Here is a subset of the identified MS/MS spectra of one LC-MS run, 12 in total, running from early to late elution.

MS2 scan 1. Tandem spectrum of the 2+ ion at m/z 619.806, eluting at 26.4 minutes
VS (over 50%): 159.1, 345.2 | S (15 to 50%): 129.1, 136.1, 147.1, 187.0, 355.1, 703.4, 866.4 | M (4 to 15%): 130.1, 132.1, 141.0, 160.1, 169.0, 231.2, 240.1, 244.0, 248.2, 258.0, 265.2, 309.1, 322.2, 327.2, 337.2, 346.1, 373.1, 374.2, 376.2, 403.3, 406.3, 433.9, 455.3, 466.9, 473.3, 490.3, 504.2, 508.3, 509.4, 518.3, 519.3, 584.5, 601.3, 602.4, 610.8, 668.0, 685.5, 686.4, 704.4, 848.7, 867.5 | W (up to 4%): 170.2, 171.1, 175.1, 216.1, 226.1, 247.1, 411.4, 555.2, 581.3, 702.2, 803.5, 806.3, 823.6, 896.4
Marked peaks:
- 147.1: y1
- 248.2: y2
- 345.2: y3
- 473.3: y4
- 602.4: y5
- 703.4: y6
- 866.4: y7
- 433.9: y7 2+
- 187.0: b2
- 373.1: b3
- 129.1: y1-H2O
- 231.2: y2-NH3
- 327.2: y3-H2O
- 455.3: y4-H2O
- 686.4: y6-NH3
- 169.0: b2-H2O
- 355.1: b3-H2O
- 518.3: b4-H2O
- 610.8: prec-H2O 2+
- 136.1: Y immonium
- 704.4: y6 isotope
- 867.5: y7 isotope
Candidates, best first: {"EGWYTEKPTK": "99%"}
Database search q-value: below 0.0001
Neutral mass: 1237.597 Da

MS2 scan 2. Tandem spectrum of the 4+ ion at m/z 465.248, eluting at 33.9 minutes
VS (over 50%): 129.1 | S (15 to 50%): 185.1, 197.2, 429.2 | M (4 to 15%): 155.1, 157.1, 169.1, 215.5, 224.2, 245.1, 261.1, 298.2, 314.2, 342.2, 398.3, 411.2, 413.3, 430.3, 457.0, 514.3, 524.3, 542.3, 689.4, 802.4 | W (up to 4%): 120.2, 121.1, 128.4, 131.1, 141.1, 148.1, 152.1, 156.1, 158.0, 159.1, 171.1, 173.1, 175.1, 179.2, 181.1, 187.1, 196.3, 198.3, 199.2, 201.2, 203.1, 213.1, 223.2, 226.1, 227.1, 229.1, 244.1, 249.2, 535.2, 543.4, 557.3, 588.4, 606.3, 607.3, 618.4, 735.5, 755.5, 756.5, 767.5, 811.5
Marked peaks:
- 175.1: y1
- 342.2: b3
- 429.2: b4
- 542.3: b5
- 157.1: y1-H2O
- 411.2: b4-H2O
- 524.3: b5-H2O
- 314.2: a3
- 120.2: F immonium
Candidates, best first: {"GFHSLVIAEHSHIPASR": "99%"}
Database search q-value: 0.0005
Neutral mass: 1856.963 Da

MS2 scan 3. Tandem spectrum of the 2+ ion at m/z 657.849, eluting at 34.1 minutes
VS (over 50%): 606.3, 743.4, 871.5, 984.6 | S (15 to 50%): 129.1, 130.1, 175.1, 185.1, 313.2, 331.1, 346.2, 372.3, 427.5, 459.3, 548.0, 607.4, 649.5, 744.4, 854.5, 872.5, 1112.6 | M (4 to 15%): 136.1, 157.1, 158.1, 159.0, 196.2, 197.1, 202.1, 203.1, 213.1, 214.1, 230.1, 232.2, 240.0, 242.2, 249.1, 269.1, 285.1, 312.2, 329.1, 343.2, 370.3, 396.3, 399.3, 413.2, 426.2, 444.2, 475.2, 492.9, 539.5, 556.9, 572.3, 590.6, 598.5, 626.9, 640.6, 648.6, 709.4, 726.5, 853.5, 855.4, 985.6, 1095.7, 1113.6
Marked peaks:
- 232.2: y2
- 346.2: y3
- 459.3: y4
- 606.3: y5
- 743.4: y6
- 372.3: y6 2+
- 871.5: y7
- 984.6: y8
- 492.9: y8 2+
- 1112.6: y9
- 556.9: y9 2+
- 203.1: b2
- 331.1: b3
- 444.2: b4
- 572.3: b5
- 709.4: b6
- 157.1: y1-H2O
- 214.1: y2-H2O
- 329.1: y3-NH3
- 726.5: y6-NH3
- 853.5: y7-H2O
- 854.5: y7-NH3
- 1095.7: y9-NH3
- 185.1: b2-H2O
- 313.2: b3-H2O
- 426.2: b4-H2O
- 175.1: a2 or y1
- 607.4: y5 isotope
- 744.4: y6 isotope
- 855.4: y7-NH3 isotope
- 872.5: y7 isotope
- 985.6: y8 isotope
- 1113.6: y9 isotope
Candidates, best first: {"TTQIQHFINGR": "99%"}
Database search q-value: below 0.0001
Neutral mass: 1313.683 Da

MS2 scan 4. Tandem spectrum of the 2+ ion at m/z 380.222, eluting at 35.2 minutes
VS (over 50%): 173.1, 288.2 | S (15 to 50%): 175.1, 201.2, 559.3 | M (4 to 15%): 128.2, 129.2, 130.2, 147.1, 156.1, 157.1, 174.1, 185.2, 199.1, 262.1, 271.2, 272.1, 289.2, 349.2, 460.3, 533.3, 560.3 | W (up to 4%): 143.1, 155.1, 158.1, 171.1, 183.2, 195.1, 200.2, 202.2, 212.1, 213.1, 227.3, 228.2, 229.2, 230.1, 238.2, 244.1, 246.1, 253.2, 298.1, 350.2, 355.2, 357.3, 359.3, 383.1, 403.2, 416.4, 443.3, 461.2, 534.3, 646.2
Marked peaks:
- 175.1: y1
- 288.2: y2
- 403.2: y3
- 460.3: y4
- 559.3: y5
- 201.2: b2
- 357.3: b4
- 157.1: y1-H2O
- 443.3: y4-NH3
- 173.1: a2
- 271.2: y2-NH3 or y5-H2O 2+
- 461.2: y4 isotope
- 560.3: y5 isotope
Candidates, best first: {"SLVGDIR": "99%"}
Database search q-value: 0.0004
Neutral mass: 758.429 Da

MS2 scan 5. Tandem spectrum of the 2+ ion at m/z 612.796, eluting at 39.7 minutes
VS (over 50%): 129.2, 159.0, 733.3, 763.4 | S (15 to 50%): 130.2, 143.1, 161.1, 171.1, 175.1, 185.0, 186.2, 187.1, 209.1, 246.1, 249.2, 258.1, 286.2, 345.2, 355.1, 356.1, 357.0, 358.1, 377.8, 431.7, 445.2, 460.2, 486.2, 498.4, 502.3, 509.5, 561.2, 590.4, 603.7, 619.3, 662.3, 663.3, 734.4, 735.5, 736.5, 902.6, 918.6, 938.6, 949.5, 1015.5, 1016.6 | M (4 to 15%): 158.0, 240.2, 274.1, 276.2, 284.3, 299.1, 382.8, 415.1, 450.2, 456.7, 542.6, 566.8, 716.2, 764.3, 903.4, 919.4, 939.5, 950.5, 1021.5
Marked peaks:
- 175.1: y1
- 345.2: y3
- 460.2: y4
- 561.2: y5
- 662.3: y6
- 763.4: y7
- 949.5: y8
- 276.2: b3
- 171.1: b2-H2O
- 258.1: b3-H2O
- 161.1: a2
- 603.7: prec-H2O 2+
- 159.0: W immonium
- 663.3: y6 isotope
- 764.3: y7 isotope
- 950.5: y8 isotope
Candidates, best first: {"STSWTTTDGLR": "99%"}
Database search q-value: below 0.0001
Neutral mass: 1223.577 Da

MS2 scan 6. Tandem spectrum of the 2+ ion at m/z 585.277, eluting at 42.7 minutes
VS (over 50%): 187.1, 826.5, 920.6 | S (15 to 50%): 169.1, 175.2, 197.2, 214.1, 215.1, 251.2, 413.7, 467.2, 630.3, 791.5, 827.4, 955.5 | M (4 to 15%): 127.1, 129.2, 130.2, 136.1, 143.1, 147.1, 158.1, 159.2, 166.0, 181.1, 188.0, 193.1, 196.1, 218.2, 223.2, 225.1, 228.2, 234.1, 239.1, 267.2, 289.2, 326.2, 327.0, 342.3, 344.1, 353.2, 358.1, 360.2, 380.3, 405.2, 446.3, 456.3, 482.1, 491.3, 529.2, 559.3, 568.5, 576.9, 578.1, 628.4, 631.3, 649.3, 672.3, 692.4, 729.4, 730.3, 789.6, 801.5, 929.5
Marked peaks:
- 175.2: y1
- 467.2: y3
- 630.3: y4
- 729.4: y5
- 826.5: y6
- 413.7: y6 2+
- 955.5: y7
- 215.1: b2
- 344.1: b3
- 158.1: y1-NH3
- 197.2: b2-H2O
- 326.2: b3-H2O
- 187.1: a2
- 136.1: Y immonium
- 631.3: y4 isotope
- 730.3: y5 isotope
- 827.4: y6 isotope
Candidates, best first: {"DVEPVYYER": "99%"}
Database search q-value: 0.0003
Neutral mass: 1168.539 Da

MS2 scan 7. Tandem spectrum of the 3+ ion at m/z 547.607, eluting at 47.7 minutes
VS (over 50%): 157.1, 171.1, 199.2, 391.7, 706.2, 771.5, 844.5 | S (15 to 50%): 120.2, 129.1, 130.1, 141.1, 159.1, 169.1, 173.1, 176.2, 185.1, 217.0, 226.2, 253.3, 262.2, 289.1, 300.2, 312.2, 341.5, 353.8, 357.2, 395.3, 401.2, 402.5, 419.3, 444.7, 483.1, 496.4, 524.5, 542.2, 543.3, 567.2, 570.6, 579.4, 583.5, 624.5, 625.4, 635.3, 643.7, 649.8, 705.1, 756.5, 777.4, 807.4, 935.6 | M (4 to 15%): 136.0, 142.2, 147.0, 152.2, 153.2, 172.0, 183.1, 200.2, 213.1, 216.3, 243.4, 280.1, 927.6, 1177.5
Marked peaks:
- 419.3: y3
- 635.3: y5
- 706.2: y6
- 353.8: y6 2+
- 1177.5: y10
- 185.1: b2
- 579.4: b6
- 807.4: b8
- 289.1: y2-NH3
- 401.2: y3-H2O
- 395.3: b8-H2O 2+
- 157.1: a2 or y1-H2O
Candidates, best first: {"AIAAHDVEQATDIMR": "99%"}
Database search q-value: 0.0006
Neutral mass: 1639.799 Da

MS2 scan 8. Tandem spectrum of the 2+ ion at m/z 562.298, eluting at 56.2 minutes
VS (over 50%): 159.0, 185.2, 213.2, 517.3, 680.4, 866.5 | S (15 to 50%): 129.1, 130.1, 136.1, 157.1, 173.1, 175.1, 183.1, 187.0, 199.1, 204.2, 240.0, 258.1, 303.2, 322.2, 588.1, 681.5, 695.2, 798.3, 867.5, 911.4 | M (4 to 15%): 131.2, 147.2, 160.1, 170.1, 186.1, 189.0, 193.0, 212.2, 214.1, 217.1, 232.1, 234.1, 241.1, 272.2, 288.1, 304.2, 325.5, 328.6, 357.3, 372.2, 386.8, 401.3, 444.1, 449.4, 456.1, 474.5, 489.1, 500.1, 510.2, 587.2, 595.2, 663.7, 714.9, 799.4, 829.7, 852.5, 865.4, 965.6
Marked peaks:
- 175.1: y1
- 288.1: y2
- 517.3: y5
- 680.4: y6
- 866.5: y7
- 965.6: y8
- 258.1: b3
- 444.1: b4
- 157.1: y1-H2O
- 372.2: y3-NH3
- 136.1: Y immonium
- 681.5: y6 isotope
- 867.5: y7 isotope
Candidates, best first: {"ASVWYGATLR": "99%"}
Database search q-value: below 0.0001
Neutral mass: 1122.581 Da

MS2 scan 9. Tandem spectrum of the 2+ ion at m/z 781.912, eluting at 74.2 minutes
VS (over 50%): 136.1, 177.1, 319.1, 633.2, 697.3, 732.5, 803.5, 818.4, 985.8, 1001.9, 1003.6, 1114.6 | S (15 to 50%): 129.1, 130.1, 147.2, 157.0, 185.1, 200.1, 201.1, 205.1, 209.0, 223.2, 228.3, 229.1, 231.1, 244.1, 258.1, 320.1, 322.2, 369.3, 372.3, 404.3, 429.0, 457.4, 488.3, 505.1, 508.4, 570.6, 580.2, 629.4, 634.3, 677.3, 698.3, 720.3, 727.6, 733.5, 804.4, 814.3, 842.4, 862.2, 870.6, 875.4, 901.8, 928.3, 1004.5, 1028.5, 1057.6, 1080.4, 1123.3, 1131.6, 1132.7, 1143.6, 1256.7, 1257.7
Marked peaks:
- 147.2: y1
- 404.3: y3
- 633.2: y6
- 732.5: y7
- 803.5: y8
- 1003.6: y10
- 1131.6: y11
- 205.1: b2
- 319.1: b3
- 129.1: y1-H2O
- 629.4: b6-H2O
- 177.1: a2
- 634.3: y6 isotope
- 733.5: y7 isotope
- 804.4: y8 isotope
- 1004.5: y10 isotope
Candidates, best first: {"GFNIQSLAVGATEQK": "99%"}
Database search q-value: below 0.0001
Neutral mass: 1561.809 Da

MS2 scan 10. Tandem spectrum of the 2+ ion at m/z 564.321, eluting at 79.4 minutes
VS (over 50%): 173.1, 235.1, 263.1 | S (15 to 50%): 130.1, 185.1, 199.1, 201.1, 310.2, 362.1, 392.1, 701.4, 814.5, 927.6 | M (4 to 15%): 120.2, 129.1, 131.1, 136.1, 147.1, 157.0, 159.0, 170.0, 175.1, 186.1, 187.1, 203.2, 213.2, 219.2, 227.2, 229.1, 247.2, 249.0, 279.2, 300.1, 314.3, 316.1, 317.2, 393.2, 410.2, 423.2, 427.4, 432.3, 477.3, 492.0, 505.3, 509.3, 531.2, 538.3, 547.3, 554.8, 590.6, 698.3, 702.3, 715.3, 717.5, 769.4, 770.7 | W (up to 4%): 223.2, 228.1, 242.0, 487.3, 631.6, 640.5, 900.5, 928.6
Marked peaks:
- 147.1: y1
- 310.2: y2
- 423.2: y3
- 538.3: y4
- 701.4: y5
- 814.5: y6
- 927.6: y7
- 201.1: b2
- 314.3: b3
- 427.4: b4
- 129.1: y1-H2O
- 130.1: y1-NH3
- 173.1: a2
- 136.1: Y immonium
- 702.3: y5 isotope
- 928.6: y7 isotope
Candidates, best first: {"SLILYDIYK": "99%"}
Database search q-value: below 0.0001
Neutral mass: 1126.627 Da

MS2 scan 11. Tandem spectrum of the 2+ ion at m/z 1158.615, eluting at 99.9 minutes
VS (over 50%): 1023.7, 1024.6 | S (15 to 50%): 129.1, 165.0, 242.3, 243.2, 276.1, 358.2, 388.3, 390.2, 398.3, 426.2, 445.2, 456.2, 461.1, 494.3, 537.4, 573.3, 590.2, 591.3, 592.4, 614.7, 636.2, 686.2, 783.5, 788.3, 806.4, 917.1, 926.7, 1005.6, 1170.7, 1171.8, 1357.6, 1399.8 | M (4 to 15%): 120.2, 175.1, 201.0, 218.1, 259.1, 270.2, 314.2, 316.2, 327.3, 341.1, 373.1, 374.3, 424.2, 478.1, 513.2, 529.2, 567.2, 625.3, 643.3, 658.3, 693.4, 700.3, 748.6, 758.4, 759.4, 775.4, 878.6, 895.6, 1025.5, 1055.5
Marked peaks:
- 218.1: y2
- 388.3: y4
- 758.4: y8
- 926.7: y10
- 1023.7: y11
- 1170.7: y12
- 276.1: b2
- 390.2: b3
- 461.1: b4
- 590.2: b5
- 129.1: y1-H2O
- 201.0: y2-NH3
- 314.2: y3-NH3
- 1005.6: y11-H2O
- 259.1: b2-NH3
- 373.1: b3-NH3
- 573.3: b5-NH3
- 788.3: b8-NH3
- 1024.6: y11 isotope
- 1171.8: y12 isotope
Candidates, best first: {"FQNAESAGIVEFPPAGTLVGIAK": "99%"}
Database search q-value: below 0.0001
Neutral mass: 2315.215 Da

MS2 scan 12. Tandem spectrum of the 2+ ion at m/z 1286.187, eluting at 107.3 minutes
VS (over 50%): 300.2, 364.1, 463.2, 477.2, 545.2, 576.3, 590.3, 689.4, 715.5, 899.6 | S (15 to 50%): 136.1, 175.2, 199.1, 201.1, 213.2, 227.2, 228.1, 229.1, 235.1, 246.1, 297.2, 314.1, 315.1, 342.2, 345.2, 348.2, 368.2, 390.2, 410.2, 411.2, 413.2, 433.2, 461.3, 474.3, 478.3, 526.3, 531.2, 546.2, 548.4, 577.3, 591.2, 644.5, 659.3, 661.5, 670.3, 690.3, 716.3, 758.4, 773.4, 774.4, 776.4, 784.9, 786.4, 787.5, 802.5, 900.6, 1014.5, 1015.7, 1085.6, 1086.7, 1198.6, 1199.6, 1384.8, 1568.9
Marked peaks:
- 175.2: y1
- 246.1: y2
- 345.2: y3
- 474.3: y4
- 545.2: y5
- 715.5: y7
- 786.4: y8
- 899.6: y9
- 1014.5: y10
- 1085.6: y11
- 1198.6: y12
- 1384.8: y14
- 1568.9: y16
- 784.9: y16 2+
- 227.2: b2
- 390.2: b3
- 461.3: b4
- 590.3: b5
- 689.4: b6
- 802.5: b7
- 199.1: a2
- 433.2: a4
- 136.1: Y immonium
- 546.2: y5 isotope
- 591.2: b5 isotope
- 690.3: b6 isotope
- 716.3: y7 isotope
- 787.5: y8 isotope
- 900.6: y9 isotope
- 1086.7: y11 isotope
- 1199.6: y12 isotope
Candidates, best first: {"LIYAEVISNPSGEIADLAGLAEVAR": "99%"}
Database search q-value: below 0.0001
Neutral mass: 2570.359 Da

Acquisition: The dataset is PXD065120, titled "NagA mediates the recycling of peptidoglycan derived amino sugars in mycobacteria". Sample source (organism): Mycolicibacterium smegmatis. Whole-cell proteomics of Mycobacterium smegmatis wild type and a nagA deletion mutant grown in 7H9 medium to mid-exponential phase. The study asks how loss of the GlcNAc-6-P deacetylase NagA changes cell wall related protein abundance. Recorded for this sample: material: whole cells; medium: Middlebrook 7H9; time: mid-exponential phase (OD600 0.8); genotype: nagA deletion mutant. Digestion of the proteins employed trypsin. The mass spectrometer used for acquisition was Orbitrap Fusion. The fragment scans are low resolution (about ±0.5 m/z).